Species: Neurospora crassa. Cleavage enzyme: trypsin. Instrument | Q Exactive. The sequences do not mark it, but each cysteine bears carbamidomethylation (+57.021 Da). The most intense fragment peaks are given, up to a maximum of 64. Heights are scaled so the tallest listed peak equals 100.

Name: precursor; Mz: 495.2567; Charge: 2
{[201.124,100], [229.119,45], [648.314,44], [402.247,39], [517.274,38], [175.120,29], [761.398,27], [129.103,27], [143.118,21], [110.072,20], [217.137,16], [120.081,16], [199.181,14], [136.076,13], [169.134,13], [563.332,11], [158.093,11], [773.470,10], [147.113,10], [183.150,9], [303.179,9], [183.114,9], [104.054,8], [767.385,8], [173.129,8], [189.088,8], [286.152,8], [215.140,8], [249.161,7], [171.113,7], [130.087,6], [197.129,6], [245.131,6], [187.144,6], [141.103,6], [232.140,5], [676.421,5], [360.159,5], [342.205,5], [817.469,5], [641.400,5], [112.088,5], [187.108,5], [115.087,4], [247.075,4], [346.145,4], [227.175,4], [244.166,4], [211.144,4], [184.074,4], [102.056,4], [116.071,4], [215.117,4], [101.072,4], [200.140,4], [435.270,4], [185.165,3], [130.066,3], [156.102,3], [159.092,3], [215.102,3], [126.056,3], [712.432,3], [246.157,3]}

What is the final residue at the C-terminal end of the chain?
Residue: arginine (R).

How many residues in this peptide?
9 residues.

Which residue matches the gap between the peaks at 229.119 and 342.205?
Spacing 113.086 -> leucine or isoleucine (L/I), residue mass 113.084.

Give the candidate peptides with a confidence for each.
DLLMDVAGR
Chance of being right: 99%

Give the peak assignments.
- 201.124: a2
- 229.119: b2
- 648.314: y6
- 402.247: y4
- 517.274: y5
- 175.120: y1
- 761.398: y7
- 143.118: int. VA-CO
- 217.137: int. LM-CO
- 199.181: int. LL-CO
- 158.093: y1-NH3
- 303.179: y3
- 104.054: Imm-M
- 286.152: y3-NH3
- 171.113: int. VA
- 245.131: int. LM
- 232.140: y2
- 360.159: int. LMD
- 342.205: b3
- 112.088: Imm-R-NH3
- 187.108: int. DV-CO
- 247.075: int. MD
- 346.145: int. MDV
- 227.175: int. LL
- 215.117: y2-NH3
- 215.102: int. DV

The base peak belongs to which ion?
m/z 201.124, ion a2, the first 2 residues (DL), charge 1+, minus CO.

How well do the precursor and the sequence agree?
The mass error is -2.3 ppm, as the calculated m/z is 495.2579.

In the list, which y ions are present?
y1, y2, y3, y4, y5, y6 and y7.